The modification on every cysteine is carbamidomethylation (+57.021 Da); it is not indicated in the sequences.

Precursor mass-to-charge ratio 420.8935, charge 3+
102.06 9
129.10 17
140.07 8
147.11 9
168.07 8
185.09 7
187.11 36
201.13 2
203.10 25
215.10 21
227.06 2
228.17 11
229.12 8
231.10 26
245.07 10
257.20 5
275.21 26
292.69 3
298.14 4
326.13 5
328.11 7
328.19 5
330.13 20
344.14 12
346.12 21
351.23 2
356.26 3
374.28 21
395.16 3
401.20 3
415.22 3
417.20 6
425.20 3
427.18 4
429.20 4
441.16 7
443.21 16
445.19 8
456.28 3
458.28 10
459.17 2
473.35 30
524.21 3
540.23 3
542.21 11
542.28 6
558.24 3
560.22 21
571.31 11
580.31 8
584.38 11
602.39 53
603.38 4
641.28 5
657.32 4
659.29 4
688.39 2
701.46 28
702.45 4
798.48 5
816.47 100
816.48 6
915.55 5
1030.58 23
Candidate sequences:
1. TEDVDVEVVKK, 0.99
PTMs: none
Calculated mass: 1259.6609 Da
Share of listed intensity explained: 71%
Precursor neutral mass: 1259.659 Da
Peak annotations:
102.06 9 ?
129.10 17 y1-H2O
140.07 8 ?
147.11 9 y1
168.07 8 ?
185.09 7 ?
187.11 36 int. DV-CO
201.13 2 ?
203.10 25 a2
215.10 21 int. DV
227.06 2 ?
228.17 11 int. VK
229.12 8 int. VE
231.10 26 b2
245.07 10 ?
257.20 5 y2-H2O
275.21 26 y2
292.69 3 y5-H2O(2+)
298.14 4 ?
326.13 5 int. EDV-H2O
328.11 7 b3-H2O
328.19 5 int. VEV
330.13 20 ?
344.14 12 int. EDV
346.12 21 b3
351.23 2 y6(2+)
356.26 3 ?
374.28 21 y3
395.16 3 ?
401.20 3 ?
415.22 3 p-NH3(3+)
417.20 6 a4
425.20 3 ?
427.18 4 b4-H2O
429.20 4 int. DVDV
441.16 7 ?
443.21 16 int. VDVE
445.19 8 b4
456.28 3 ?
458.28 10 y8(2+)
459.17 2 int. EDVD
473.35 30 y4
524.21 3 ?
540.23 3 ?
542.21 11 b5-H2O
542.28 6 ?
558.24 3 ?
560.22 21 b5
571.31 11 y10-H2O(2+)
580.31 8 y10(2+)
584.38 11 y5-H2O
602.39 53 y5
603.38 4 ?
641.28 5 b6-H2O
657.32 4 ?
659.29 4 b6
688.39 2 ?
701.46 28 y6
702.45 4 ?
798.48 5 y7-H2O
816.47 100 ?
816.48 6 y7
915.55 5 y8
1030.58 23 y9

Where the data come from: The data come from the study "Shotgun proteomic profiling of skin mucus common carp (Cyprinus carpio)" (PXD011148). The biological material was derived from Cyprinus carpio. Sample conditions: material: skin mucus; treatment: Ichthyophthirius multifiliis exposure by cohabitation; time: 1 day post-exposure; group: exposed 1 day. For digestion, trypsin was used. Data were collected on TripleTOF 5600.